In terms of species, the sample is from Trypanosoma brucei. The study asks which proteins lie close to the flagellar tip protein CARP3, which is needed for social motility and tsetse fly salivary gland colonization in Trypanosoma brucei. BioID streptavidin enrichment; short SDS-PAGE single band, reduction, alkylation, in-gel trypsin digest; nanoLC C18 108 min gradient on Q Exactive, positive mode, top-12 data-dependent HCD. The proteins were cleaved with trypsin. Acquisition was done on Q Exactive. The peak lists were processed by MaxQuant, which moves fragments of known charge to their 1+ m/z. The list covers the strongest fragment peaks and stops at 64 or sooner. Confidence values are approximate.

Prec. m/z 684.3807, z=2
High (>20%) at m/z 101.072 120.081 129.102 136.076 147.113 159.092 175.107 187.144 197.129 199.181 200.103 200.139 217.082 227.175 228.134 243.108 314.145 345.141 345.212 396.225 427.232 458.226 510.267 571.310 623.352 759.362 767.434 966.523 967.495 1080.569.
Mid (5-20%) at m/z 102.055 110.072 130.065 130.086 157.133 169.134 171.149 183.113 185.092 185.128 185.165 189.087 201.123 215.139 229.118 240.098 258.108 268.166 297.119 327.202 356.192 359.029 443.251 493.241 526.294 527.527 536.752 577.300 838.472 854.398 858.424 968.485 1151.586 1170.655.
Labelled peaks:
175.11	y(2) +VG
227.18	b(2) +LI
443.25	b(4) +SE
571.31	b(5) +Q
767.43	b(7) +PV
838.47	b(8) +A
966.52	b(9) +Q
1080.57	b(10) +N
199.18	a(2)
268.17	int(PVA)
314.15	int(AQN)
327.20	int(NLV)
345.14	int(SEQ)
356.19	int(QNL)
396.23	int(QPVA)
427.23	int(AQNL)
458.23	int(ISEQ)
510.27	int(PVAQN)
623.35	int(PVAQNL)
101.07	Imm-Q
102.06	Imm-E
Putative peptide: LISEQPVAQNLVG
Confidence: 0.99
Other possibilities: none close
Molecular formula: C60H102N16O20; Calculated mass: 1366.7456 Da; Error: +0.9 ppm; Bond coverage: 8 of 12; Protein match: Variant surface glycoprotein MITAT 1.2 (P26332); Taxon: Trypanosoma brucei; Observed mass: 1366.747 Da; Termini: one end was not made by the enzyme